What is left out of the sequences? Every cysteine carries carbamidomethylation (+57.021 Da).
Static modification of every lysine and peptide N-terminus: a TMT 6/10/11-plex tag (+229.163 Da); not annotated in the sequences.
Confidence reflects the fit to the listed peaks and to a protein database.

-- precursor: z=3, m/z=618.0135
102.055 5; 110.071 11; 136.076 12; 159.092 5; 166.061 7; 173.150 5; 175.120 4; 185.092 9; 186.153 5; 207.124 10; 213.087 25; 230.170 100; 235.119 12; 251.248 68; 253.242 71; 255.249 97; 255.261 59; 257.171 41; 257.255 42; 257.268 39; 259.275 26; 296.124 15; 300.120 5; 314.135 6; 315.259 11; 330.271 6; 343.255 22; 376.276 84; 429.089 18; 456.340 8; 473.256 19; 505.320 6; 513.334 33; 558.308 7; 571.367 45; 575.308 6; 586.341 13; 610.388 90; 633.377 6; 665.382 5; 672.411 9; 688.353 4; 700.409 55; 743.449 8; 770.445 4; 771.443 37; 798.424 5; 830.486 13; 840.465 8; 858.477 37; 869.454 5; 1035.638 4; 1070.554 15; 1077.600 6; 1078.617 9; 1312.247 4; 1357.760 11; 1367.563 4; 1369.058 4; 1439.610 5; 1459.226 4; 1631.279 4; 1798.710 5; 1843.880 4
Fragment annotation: y1+ = 376.276 | y2+ = 513.334 | y2++ = 257.171 | y3+ = 610.388 | b1+ = 343.255 | b2+ = 456.340 | b3+ = 571.367 | b4+ = 700.409 | b5+ = 771.443 | b6+ = 858.477 | b8+ = 1070.554 | b6-H2O+ = 840.465 | a1+ = 315.259 | a4+ = 672.411 | a5+ = 743.449 | a6+ = 830.486 | PDT-H2O internal = 296.124 | SPD internal = 300.120 | PDT internal = 314.135 | imm. E = 102.055 | imm. H = 110.071 | tag ion = 230.170
Possible sequences:
1) LLDEASPDTAPHK (99%)
Formula: C76[13C]8H136N18[15N]2O26
Theoretical neutral mass: 1851.0144 Da
Explained intensity: 50%
Bonds covered: 10 of 12
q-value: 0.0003
Protein: Ferrochelatase (A0A3Q2D524)
Position in protein: 124-136
Measured neutral mass: 1851.019 Da
Order taken from the database: P7-D8, T9-A10
Looks chimeric with: QDLPDAMKPHEIQEK (4+, m/z 617.35): b2+ = 473.256 | y2+ = 505.320 | b3+ = 586.341 | y3+ = 633.377 | b5+ = 798.424 | b6+ = 869.454 | b8+ = 1357.760

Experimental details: Derived from Cyprinodon variegatus. Sample conditions: run type: fraction series; material: liver; sex: male; TMT mix: 5 ethinyl estradiol 100 ng/L pools and 5 solvent control (DMSO) pools; time: 7 days exposure. The proteins underwent trypsin digestion. Instrument used: LTQ Orbitrap Elite.